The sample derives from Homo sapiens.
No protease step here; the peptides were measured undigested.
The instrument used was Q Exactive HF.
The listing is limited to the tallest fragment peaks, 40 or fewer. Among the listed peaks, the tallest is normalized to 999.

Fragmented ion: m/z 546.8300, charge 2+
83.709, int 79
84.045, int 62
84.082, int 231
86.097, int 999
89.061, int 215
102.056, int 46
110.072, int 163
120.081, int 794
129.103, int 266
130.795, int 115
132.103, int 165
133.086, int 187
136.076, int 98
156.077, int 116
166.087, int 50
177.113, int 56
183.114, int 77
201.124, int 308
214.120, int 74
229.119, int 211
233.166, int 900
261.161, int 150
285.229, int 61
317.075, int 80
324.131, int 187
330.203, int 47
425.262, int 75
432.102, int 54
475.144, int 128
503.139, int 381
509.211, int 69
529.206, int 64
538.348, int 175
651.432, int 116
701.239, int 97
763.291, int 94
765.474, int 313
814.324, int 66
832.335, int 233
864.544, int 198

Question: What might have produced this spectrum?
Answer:
1. EVVNLLLRH 99%

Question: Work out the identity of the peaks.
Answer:
immonium E-H2O 84.05
immonium L/I 86.10
a1 102.06
immonium H 110.07
y1 156.08
a2 201.12
b2 229.12
y4-NH3++ 261.16
y3 425.26
y4 538.35
y5 651.43
y6 765.47
y7 864.54